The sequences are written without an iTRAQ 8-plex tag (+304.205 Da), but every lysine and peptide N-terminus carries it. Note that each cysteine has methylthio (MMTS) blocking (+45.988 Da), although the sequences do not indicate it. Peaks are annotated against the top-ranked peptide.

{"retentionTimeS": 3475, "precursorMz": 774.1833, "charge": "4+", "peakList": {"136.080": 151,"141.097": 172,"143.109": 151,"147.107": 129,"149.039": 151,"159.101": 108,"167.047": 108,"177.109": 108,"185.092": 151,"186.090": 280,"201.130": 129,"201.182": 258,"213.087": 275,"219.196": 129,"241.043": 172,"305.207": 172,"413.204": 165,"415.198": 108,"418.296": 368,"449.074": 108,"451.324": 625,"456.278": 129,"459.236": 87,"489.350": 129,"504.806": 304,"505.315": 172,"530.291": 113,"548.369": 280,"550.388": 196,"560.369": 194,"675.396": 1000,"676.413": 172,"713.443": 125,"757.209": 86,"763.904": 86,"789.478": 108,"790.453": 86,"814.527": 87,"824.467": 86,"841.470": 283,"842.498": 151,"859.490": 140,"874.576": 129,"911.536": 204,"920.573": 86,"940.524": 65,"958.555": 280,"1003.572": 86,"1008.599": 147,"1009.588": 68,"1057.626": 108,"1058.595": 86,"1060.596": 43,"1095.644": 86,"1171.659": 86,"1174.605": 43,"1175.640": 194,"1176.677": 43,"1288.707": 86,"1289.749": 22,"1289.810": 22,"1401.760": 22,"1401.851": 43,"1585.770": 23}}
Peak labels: 451.324 y1 +K, 550.388 y2 +V, 713.443 y3 +Y, 911.536 y5 +PT, 456.278 y5 2+, 1008.599 y6 +P, 504.806 y6 2+, 1095.644 y7 +S, 418.296 b1 +L, 560.369 b3 +AA, 675.396 b4 +D, 859.490 b6 +PS, 958.555 b7 +V, 1057.626 b8 +V, 1171.659 b9 +N, 841.470 b6-H2O, 940.524 b7-H2O, 185.092 internal PS, 213.087 internal DP, 413.204 internal PDIS
Peptide call: LAADPSVVNLGQGFPDISPPTYVK
Confidence in the match: 99%
Chemical formula: C128[13C]14H225N33[15N]2O41 | Monoisotopic mass: 3092.7008 Da | Precursor mass error: +1.1 ppm | Backbone bonds with an ion: 13 of 23 | Taxon: Homo sapiens | Precursor neutral mass: 3092.704 Da | Residues the ladder does not order: P5-S6, L10-I17, P20-T21

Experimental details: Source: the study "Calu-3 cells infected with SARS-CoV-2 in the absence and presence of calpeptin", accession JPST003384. The sample is from Homo sapiens. Conditions of this sample: strain: Calu-3; material: cells. Digestion protease: trypsin. Source instrument: TripleTOF 5600.